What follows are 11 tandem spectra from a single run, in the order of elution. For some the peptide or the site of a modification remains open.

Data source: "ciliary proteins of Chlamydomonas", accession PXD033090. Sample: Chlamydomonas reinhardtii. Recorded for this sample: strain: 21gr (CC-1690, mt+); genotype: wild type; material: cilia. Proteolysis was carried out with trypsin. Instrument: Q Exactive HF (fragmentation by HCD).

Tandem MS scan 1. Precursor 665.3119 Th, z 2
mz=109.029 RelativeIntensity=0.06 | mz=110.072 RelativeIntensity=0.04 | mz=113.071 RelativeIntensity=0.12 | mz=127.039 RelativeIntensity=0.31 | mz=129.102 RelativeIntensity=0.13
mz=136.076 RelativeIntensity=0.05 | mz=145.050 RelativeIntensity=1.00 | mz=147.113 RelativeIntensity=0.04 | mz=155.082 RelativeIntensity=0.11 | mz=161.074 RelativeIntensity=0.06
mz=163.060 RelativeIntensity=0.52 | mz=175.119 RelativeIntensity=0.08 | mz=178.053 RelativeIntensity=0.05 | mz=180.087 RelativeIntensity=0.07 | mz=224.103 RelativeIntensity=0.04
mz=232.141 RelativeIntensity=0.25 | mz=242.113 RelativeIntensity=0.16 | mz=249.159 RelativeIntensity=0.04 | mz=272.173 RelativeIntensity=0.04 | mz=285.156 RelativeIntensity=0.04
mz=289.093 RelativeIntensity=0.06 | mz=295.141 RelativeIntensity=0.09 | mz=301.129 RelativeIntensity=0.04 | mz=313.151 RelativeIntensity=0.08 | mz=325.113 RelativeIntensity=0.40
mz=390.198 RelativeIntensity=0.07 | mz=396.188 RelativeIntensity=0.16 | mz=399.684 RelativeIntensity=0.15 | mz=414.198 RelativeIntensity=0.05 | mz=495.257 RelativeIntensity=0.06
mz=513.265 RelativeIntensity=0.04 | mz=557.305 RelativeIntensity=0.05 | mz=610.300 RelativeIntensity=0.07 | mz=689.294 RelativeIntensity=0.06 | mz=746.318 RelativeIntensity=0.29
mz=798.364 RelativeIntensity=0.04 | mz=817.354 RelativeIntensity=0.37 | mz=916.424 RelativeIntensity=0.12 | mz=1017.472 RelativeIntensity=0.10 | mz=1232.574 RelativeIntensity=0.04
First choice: PGSATVAGGGGGGGDGR
ID confidence: 0.99
Alternative assignments: nothing close
Molecular formula: C51H84N20O22
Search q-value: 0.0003
Source protein: Uncharacterized protein (CHLRE_15g636600v5, A0A2K3CWI5)
Peak annotations: 175.119 y(1); 232.141 y(2); 689.294 y(9); 746.318 y(10); 817.354 y(11); 916.424 y(12); 1017.472 y(13); 155.082 b(2); 242.113 b(3); 313.151 b(4); 414.198 b(5); 513.265 b(6); 224.103 b(3)-18; 295.141 b(4)-18; 396.188 b(5)-18; 495.257 b(6)-18; 285.156 a(4)

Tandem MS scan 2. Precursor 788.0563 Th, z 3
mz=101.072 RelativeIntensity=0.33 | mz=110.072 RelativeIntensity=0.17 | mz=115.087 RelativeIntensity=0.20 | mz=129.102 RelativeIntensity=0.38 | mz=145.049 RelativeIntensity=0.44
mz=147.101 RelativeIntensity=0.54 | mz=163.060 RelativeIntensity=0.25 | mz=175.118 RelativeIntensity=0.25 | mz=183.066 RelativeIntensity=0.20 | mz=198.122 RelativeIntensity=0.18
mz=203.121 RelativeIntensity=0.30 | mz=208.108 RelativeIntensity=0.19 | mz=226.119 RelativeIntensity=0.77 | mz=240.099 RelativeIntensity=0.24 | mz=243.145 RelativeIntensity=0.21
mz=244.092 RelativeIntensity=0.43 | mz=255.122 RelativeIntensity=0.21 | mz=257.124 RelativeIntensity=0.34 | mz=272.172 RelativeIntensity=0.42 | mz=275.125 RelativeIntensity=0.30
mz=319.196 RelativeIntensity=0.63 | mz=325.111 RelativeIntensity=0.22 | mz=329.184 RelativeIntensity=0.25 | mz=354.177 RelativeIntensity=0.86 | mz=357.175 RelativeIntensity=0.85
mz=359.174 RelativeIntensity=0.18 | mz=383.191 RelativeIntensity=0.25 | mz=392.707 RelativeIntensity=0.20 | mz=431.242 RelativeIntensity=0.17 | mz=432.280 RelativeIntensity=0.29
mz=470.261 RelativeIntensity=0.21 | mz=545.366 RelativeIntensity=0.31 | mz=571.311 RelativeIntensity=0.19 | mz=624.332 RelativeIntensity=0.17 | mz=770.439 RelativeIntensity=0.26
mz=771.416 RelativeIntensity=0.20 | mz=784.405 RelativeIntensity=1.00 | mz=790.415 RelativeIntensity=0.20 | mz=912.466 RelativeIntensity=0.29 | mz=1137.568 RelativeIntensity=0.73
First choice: MVQQQQQPQQPQQPQQQQR as its M+1 isotope
ID confidence: 0.90
Alternative assignments: nothing close
Molecular formula: C96H157N35O33S
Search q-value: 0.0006
Source protein: Uncharacterized protein (CHLRE_01g029800v5, A0A2K3E6P4)
Peak annotations: 175.118 y(1); 431.242 y(3); 784.405 y(6); 392.707 y(6)^2; 912.466 y(7); 1137.568 y(9); 359.174 b(3); 203.121 a(2); 354.177 internal-QQP; 101.072 imm. Q

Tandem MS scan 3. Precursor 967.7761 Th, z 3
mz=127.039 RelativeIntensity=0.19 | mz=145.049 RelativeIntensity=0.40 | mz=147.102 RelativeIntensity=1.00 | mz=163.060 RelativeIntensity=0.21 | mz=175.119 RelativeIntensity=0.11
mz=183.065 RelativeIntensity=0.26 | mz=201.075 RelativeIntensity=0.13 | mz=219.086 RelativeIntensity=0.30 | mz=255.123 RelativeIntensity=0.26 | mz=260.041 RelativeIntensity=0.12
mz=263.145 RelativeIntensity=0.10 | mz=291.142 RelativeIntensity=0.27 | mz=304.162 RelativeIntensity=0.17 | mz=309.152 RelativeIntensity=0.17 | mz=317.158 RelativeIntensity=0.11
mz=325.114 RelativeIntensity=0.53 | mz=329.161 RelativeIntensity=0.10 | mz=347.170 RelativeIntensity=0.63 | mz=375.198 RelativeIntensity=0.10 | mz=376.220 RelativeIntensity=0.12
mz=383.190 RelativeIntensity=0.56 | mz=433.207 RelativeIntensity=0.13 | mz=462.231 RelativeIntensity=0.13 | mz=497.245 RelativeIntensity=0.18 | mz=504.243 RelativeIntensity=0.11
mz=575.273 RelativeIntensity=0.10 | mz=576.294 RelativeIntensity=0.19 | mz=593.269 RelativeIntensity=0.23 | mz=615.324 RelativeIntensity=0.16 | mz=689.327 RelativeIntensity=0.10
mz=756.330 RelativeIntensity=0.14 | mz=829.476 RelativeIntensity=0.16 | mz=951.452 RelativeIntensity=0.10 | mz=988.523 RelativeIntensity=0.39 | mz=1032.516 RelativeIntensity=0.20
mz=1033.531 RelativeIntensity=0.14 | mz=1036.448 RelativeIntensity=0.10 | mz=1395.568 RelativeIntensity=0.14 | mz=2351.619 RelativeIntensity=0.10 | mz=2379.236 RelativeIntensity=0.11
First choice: SGRPPGGAAAGGGAAGGAGGAGGSGTSDSTAAAEER as its M+1 isotope
ID confidence: 0.60
Alternative assignments: nothing close
Peak annotations: 175.119 y(1); 304.162 y(2); 433.207 y(3); 504.243 y(4); 575.273 y(5); 1036.448 y(10); 497.245 b(13)^2; 689.327 b(19)^2

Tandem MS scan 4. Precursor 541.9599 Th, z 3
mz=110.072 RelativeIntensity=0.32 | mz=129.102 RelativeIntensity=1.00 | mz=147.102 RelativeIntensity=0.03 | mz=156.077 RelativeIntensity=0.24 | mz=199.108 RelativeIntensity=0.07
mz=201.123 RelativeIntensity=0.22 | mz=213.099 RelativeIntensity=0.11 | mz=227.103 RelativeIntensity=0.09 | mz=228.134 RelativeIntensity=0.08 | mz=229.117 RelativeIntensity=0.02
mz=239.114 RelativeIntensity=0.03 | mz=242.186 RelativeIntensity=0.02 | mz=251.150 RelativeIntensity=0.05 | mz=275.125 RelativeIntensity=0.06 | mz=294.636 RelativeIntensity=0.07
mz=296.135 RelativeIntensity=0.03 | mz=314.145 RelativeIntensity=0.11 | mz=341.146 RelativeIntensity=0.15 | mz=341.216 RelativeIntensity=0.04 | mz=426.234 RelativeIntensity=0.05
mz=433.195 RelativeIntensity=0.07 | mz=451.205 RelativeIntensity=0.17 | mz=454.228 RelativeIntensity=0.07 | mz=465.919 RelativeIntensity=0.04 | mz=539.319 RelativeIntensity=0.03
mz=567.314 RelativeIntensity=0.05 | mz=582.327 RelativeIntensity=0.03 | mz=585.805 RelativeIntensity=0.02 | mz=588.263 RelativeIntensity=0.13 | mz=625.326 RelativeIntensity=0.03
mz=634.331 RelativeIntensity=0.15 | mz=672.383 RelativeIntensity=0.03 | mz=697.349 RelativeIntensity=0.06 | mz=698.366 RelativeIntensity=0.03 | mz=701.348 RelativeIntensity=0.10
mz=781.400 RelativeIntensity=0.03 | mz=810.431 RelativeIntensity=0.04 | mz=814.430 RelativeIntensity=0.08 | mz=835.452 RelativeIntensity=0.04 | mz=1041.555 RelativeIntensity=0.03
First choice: DLKPENILLHHTGH
ID confidence: 0.99
Alternative assignments: nothing close
Molecular formula: C72H114N22O21
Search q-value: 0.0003
Source protein: Phototropin (PHOT, Q8LPD9)
Peak annotations: 156.077 y(1); 213.099 y(2); 314.145 y(3); 451.205 y(4); 588.263 y(5); 294.636 y(5)^2; 701.348 y(6); 814.430 y(7); 1041.555 y(9); 585.805 y(10)^2; 634.331 y(11)^2; 465.919 y(12)^3; 229.117 b(2); 697.349 b(6); 810.431 b(7); 296.135 y(3)-18; 433.195 y(4)-18; 625.326 y(11)-18^2; 201.123 a(2); 199.108 internal-PE-28; 227.103 internal-PE; 228.134 internal-NI; 239.114 internal-HT; 242.186 internal-LK; 251.150 internal-LH; 275.125 internal-HH; 341.146 internal-PEN; 341.216 internal-NIL; 454.228 internal-PENI; 567.314 internal-PENIL; 110.072 imm. H

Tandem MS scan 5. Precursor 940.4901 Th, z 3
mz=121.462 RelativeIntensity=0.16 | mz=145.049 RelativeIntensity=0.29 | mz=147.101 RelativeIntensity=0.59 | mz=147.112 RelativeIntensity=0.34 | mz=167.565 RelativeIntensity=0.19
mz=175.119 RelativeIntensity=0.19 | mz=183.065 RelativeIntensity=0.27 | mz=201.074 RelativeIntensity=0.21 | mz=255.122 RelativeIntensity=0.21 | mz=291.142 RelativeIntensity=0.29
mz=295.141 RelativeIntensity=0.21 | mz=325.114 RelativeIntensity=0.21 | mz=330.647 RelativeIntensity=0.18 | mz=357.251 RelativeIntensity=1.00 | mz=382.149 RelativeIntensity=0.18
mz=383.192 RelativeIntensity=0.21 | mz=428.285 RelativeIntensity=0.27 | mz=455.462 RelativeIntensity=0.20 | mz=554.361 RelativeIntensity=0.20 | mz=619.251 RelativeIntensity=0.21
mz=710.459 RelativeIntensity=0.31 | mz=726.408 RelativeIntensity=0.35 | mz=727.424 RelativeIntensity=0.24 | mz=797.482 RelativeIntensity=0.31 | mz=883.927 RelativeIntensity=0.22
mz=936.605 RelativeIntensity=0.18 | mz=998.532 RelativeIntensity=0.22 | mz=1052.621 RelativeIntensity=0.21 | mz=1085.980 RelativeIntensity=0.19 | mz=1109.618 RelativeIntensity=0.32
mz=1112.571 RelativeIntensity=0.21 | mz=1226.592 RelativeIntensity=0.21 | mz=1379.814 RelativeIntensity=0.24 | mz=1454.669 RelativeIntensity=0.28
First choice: KLAGLAGVSPSAGPASGGGGGGGGGGGTGPGSAPLK as its M+1 isotope
ID confidence: 0.90
Alternative assignments: nothing close
Molecular formula: C118H196N38O42
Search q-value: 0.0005
Source protein: Uncharacterized protein (CHLRE_04g215250v5, A0A2K3DTS5)
Peak annotations: 147.112 y(1); 357.251 y(3); 428.285 y(4); 726.408 y(8); 998.532 y(12); 1112.571 y(14); 1226.592 y(16); 883.927 y(24)^2; 554.361 b(6); 710.459 b(8); 797.482 b(9); 1052.621 b(12); 1109.618 b(13)

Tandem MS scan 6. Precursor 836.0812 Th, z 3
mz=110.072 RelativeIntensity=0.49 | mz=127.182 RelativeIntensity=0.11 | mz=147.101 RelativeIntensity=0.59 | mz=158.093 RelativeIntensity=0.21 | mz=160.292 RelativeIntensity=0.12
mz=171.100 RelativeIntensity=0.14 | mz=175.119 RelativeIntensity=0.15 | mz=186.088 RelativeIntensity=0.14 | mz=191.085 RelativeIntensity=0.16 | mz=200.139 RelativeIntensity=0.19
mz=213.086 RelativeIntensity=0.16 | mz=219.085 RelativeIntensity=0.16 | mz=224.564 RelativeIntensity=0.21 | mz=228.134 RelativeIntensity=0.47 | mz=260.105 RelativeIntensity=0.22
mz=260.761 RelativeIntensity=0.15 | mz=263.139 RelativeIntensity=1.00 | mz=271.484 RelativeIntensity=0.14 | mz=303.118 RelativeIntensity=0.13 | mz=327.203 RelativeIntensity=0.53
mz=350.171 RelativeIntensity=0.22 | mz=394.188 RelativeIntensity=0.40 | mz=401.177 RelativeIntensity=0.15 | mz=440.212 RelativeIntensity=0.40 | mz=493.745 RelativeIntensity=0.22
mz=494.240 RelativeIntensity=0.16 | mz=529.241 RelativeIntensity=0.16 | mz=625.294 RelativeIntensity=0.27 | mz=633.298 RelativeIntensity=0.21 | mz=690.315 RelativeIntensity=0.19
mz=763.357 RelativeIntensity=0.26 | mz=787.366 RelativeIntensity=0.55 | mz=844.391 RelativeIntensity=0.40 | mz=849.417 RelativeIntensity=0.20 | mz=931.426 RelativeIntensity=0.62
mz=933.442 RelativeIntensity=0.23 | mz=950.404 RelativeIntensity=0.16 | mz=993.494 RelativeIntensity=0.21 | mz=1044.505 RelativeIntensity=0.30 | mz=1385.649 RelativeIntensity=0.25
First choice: NAPDLNPAGGGGVAGNVISGPGGGGGGGSGK as its M+1 isotope
ID confidence: 0.90
Alternative assignments: nothing close
Molecular formula: C102H165N35O39
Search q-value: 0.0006
Source protein: Ion transport domain-containing protein (CHLRE_09g397142v5, A0A2K3DEN8)
Peak annotations: 633.298 y(9); 690.315 y(10); 787.366 y(11); 394.188 y(11)^2; 844.391 y(12); 931.426 y(13); 1044.505 y(14); 186.088 b(2); 625.294 b(6); 158.093 a(2); 228.134 internal-GVA; 327.203 internal-NVI; 440.212 internal-PDLN

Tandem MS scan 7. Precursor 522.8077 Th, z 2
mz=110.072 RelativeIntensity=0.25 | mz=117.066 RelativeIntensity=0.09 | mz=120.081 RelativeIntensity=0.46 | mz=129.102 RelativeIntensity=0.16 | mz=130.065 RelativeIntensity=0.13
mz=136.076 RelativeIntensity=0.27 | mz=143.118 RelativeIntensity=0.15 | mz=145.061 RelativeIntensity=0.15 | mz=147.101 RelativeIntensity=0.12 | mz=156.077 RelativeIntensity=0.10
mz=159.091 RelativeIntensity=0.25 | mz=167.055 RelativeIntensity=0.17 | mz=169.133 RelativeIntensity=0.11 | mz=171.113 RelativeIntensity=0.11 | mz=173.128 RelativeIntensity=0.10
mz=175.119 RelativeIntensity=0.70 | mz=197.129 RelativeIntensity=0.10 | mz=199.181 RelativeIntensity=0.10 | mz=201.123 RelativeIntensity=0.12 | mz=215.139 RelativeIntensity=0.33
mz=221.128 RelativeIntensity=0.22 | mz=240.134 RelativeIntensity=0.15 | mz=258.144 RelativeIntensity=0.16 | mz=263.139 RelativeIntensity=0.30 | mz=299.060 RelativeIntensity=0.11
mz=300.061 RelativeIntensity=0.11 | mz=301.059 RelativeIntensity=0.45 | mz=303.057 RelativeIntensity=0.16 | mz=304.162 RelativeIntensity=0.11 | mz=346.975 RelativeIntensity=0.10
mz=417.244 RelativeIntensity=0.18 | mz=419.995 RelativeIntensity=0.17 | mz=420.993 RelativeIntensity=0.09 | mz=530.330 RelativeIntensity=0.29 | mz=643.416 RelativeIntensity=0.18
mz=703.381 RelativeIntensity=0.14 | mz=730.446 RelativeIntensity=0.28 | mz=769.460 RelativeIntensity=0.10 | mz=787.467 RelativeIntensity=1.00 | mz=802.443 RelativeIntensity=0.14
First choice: SGLGSLLLER
ID confidence: 0.99
Alternative assignments: nothing close
Molecular formula: C45H81N13O15
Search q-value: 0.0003
Peak annotations: 175.119 y(1); 304.162 y(2); 417.244 y(3); 530.330 y(4); 643.416 y(5); 730.446 y(6); 787.467 y(7); 145.061 b(2); 258.144 b(3); 769.460 y(7)-18; 240.134 b(3)-18; 117.066 a(2); 143.118 internal-GL-28; 171.113 internal-GL; 173.128 internal-SL-28; 201.123 internal-SL

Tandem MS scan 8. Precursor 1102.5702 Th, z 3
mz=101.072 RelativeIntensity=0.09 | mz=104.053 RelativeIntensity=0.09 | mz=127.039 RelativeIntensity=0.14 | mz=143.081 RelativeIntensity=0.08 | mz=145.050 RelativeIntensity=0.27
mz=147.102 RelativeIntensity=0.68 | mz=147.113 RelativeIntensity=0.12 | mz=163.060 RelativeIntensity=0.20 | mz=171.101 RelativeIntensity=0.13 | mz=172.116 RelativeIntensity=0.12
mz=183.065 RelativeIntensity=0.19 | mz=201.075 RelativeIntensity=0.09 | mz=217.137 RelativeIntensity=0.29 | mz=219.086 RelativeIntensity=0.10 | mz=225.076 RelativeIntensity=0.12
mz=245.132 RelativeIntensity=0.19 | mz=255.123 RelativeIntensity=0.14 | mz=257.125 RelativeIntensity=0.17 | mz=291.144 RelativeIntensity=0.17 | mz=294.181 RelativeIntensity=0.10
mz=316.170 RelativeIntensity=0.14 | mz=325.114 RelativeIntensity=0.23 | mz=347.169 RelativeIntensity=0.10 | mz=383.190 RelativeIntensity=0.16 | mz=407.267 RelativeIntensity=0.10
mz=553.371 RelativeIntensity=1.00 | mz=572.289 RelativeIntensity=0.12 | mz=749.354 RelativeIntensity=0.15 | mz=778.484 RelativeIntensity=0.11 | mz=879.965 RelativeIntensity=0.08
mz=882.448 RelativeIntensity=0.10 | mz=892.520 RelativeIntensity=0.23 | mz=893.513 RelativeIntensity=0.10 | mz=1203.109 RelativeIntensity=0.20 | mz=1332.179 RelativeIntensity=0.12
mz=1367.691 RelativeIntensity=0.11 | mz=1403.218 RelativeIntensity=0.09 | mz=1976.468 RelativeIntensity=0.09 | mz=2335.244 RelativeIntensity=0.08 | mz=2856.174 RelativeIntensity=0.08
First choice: MLAGQAAGTVPTGHGPGGAAGGGGGGGPTLGGPGAPPVIK as its M+1 isotope
ID confidence: 0.60
Alternative assignments: nothing close
Peak annotations: 147.113 y(1); 553.371 y(5); 778.484 y(8); 892.520 y(10); 1203.109 y(30)^2; 245.132 b(2); 316.170 b(3); 572.289 b(6); 882.448 b(10)-18; 217.137 a(2); 257.125 internal-AGQ; 294.181 internal-PPV; 407.267 internal-PPVI; 101.072 imm. Q; 104.053 imm. M

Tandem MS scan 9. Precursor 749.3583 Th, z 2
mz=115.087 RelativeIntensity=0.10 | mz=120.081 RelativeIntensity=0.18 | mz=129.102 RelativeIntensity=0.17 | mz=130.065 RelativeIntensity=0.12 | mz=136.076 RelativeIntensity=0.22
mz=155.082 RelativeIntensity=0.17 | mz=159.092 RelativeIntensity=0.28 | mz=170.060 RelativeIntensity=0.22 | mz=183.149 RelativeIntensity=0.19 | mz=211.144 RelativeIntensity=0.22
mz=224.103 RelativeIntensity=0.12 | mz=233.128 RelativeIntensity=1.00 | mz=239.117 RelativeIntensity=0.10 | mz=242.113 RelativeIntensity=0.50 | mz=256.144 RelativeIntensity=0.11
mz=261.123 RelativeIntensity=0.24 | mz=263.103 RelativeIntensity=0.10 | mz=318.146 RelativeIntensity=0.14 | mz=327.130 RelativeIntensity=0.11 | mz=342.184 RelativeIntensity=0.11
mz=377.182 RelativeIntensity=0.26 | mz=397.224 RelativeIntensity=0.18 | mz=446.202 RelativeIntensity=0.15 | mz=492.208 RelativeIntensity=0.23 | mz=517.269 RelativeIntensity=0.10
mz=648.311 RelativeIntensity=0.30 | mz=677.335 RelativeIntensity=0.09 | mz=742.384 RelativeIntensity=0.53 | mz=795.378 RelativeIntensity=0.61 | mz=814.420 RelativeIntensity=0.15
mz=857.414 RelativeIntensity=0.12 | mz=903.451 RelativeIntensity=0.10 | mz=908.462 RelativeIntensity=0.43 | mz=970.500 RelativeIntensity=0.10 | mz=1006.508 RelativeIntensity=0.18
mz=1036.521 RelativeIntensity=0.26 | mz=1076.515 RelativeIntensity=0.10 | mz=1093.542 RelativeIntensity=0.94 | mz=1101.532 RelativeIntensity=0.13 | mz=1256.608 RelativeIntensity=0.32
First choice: SGPYGQIFRPDNF
ID confidence: 0.99
Alternative assignments: nothing close
Molecular formula: C69H96N18O20
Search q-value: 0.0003
Source protein: Tubulin beta-1/beta-2 chain (TUBB1, P04690)
Peak annotations: 492.208 y(4); 648.311 y(5); 795.378 y(6); 908.462 y(7); 1036.521 y(8); 1093.542 y(9); 1256.608 y(10); 677.335 y(11)^2; 242.113 b(3); 1006.508 b(9); 263.103 y(2)-17; 1076.515 y(9)-17; 224.103 b(3)-18; 155.082 internal-GP; 233.128 internal-PY-28; 261.123 internal-PY; 318.146 internal-GPY; 327.130 internal-PDN; 446.202 internal-PYGQ; 120.081 imm. F; 136.076 imm. Y

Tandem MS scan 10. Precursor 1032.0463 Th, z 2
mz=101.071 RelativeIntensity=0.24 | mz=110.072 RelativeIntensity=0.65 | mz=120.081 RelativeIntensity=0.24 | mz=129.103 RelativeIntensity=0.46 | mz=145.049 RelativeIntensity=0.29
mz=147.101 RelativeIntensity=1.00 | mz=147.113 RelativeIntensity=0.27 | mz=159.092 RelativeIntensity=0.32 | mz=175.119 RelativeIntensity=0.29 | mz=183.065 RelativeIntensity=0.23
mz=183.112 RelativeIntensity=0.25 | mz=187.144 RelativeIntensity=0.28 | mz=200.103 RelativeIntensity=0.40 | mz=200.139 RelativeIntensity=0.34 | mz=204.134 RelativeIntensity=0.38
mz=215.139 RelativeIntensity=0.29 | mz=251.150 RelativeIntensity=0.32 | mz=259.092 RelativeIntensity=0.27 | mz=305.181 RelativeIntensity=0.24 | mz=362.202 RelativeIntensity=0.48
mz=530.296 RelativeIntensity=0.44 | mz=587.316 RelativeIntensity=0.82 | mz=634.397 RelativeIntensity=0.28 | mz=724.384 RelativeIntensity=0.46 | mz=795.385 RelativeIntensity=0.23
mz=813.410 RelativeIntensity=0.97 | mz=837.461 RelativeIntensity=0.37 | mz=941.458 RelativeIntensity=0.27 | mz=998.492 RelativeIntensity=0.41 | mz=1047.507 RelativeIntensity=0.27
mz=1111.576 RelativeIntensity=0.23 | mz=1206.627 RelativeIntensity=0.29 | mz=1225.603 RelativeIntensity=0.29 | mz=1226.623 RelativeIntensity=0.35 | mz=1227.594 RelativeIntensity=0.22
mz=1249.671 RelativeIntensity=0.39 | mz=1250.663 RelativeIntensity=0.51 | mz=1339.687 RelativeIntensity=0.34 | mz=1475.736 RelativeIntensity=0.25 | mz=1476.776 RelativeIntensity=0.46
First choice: TLMGAIHLNLGGAPEGPAGTGK as its M+1 isotope
ID confidence: 0.50
Alternative assignments: TLMGALHLNLGGAPEGPAGTGK as its M+1 isotope [0.50]
The sequence fits with Ile and with Leu.
Peak annotations for the first candidate: 147.113 y(1); 204.134 y(2); 305.181 y(3); 362.202 y(4); 530.296 y(6); 813.410 y(9); 941.458 y(11); 998.492 y(12); 1111.576 y(13); 1225.603 y(14); 1475.736 y(16); 215.139 b(2); 587.316 b(6); 724.384 b(7); 837.461 b(8); 1249.671 b(13); 129.103 y(1)-18; 795.385 y(9)-18; 187.144 a(2); 251.150 internal-IH; 110.072 imm. H

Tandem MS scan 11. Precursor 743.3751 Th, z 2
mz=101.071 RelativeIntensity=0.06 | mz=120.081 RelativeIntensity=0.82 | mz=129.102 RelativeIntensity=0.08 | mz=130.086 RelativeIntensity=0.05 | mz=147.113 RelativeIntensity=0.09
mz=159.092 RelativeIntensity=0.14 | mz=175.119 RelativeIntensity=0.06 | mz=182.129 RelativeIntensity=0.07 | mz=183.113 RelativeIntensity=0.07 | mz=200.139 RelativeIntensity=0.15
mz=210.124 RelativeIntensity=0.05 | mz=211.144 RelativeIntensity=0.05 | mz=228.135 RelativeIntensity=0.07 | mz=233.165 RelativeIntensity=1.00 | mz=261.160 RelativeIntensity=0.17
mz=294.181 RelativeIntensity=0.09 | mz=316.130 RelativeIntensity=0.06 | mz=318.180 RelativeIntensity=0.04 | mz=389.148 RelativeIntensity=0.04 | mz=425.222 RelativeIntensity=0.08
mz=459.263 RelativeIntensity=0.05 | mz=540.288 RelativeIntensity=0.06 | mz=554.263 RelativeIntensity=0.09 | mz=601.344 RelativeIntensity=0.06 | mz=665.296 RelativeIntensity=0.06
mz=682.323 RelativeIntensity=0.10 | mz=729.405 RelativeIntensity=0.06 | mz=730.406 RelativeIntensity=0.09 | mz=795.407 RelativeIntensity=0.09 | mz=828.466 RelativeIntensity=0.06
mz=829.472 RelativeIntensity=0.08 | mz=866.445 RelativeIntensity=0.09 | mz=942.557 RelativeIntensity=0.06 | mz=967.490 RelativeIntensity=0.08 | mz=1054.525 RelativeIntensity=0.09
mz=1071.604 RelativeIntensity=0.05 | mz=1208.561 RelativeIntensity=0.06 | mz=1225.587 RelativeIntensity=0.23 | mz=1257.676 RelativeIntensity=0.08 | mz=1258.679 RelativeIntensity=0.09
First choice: FIGNSTAIQEMFK
ID confidence: 0.99
Alternative assignments: nothing close
Molecular formula: C67H104N16O20S
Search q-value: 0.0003
Source protein: Tubulin beta-1/beta-2 chain (TUBB1, P04690)
Peak annotations: 147.113 y(1); 294.181 y(2); 425.222 y(3); 554.263 y(4); 682.323 y(5); 795.407 y(6); 866.445 y(7); 967.490 y(8); 1054.525 y(9); 1225.587 y(11); 261.160 b(2); 318.180 b(3); 129.102 y(1)-18; 130.086 y(1)-17; 665.296 y(5)-17; 1208.561 y(11)-17; 233.165 a(2); 389.148 internal-QEM; 101.071 imm. Q; 120.081 imm. F